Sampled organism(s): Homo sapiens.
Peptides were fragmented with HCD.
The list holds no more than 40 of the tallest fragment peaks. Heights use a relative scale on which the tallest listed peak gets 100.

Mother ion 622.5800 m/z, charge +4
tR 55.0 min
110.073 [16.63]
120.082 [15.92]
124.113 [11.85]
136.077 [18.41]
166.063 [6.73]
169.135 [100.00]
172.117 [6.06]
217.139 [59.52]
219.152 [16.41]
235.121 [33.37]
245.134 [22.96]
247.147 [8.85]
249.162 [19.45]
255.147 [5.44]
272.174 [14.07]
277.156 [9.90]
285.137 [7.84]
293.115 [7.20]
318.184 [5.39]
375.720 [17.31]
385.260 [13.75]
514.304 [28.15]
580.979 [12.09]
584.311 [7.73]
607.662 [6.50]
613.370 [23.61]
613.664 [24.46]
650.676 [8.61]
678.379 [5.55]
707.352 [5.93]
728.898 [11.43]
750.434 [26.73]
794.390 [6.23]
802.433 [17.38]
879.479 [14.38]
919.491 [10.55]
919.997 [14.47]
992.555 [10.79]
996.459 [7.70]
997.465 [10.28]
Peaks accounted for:
y(2) +PR 272.174
y(3) +L 385.260
y(4) +E 514.304
y(5) +V 613.370
y(6) +H 750.434
y(6)(2+) 375.720
y(7) +E 879.479
y(8) +L 992.555
y(11)(2+) +YSL 678.379
y(12)(2+) +T 728.898
y(13)(2+) +F 802.433
y(14)(3+) +H 580.979
y(15)(2+) +P 919.491
b(2) +LM 245.134
y(2)-17 255.147
a(2) 217.139
internal PH 235.121
internal IY-28 249.162
internal IY 277.156
internal HF 285.137
internal YE 293.115
H immonium 110.073
F immonium 120.082
Y immonium 136.077
y(15)(2+) iso1 919.997
Peptide call: LMIYEPHFTYSLLEHVELPR (99%)
Modified residues: none | Backbone bonds with an ion: 13 of 19 | From protein: Dematin (DMTN, Q08495) | Residues: 61-80 | Precursor neutral mass: 2486.291 Da